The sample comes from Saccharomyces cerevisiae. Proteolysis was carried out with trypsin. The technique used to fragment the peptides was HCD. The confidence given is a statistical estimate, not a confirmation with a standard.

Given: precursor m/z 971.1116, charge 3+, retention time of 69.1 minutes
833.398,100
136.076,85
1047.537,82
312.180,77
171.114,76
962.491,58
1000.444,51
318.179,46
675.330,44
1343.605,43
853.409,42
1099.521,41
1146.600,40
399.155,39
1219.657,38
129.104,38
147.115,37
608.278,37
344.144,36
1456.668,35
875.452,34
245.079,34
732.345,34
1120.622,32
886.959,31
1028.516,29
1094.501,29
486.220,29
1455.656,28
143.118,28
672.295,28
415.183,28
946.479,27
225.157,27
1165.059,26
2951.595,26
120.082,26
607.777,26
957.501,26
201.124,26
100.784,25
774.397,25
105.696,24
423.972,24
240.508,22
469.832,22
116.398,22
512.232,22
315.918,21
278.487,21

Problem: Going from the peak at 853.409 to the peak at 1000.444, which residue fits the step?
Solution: Difference 147.035, in line with methionine (M) with oxidation (residue mass 147.035).

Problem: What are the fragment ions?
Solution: immonium Y at 136.08, y9 at 962.49, b9 at 1000.44, y3 at 318.18, y6 at 675.33, b12 at 1343.61, b8 at 853.41, b10 at 1099.52, y1-H2O at 129.10, y1 at 147.12, b11²⁺ iso1 at 608.28, b13 at 1456.67, y8 at 875.45, y19²⁺ at 1094.50, y13 at 1455.66, b12²⁺ at 672.30, int(EDIG) at 415.18, b11²⁺ at 607.78, y7 at 774.40

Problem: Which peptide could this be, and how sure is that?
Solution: SDLHSALEM[+15.9949]VDEIYDTNSTVEDIGNK
ID confidence: 0.99